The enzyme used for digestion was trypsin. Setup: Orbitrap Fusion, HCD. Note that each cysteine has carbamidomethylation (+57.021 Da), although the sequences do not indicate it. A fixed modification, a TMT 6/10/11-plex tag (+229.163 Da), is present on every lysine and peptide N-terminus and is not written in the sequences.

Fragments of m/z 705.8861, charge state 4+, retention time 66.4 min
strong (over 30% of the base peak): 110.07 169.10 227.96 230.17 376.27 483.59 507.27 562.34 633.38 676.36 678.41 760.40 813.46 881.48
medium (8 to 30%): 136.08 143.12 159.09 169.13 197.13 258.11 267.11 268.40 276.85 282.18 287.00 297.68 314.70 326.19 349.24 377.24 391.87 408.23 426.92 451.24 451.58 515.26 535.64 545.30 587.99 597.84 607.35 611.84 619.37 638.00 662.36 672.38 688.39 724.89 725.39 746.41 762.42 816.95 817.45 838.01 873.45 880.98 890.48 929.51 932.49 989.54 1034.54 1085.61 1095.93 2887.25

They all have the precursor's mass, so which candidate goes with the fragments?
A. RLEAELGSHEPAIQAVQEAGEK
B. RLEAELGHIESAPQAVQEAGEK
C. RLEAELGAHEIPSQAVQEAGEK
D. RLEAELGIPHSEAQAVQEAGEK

RLEAELGSHEPAIQAVQEAGEK, candidate A. The matched b and y ions number 18 for A, 9 for B, 9 for C and 9 for D.

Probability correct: 0.99
Peak annotations: 110.07 Imm-H | 676.36 b10++ | 230.17 cleaved tag | 633.38 y4+ | 483.59 b11+++ | 507.27 b12+++ | 760.40 b12++ | 376.27 y1+ | 562.34 y3+ | 169.10 int. PA | 451.58 b10+++ M+1 | 762.42 y5+ | 451.24 b10+++ | 725.39 b11++ M+1 | 724.89 b11++ | 611.84 b9++ | 817.45 b13++ M+1 | 816.95 b13++ | 890.48 y6+ | 1085.61 b8+ | 267.11 int. HE | 880.98 b14++ | 989.54 y7+ | 314.70 b3++ | 282.18 int. PAI | 408.23 b9+++ | 873.45 y6-NH3+ | 258.11 int. QE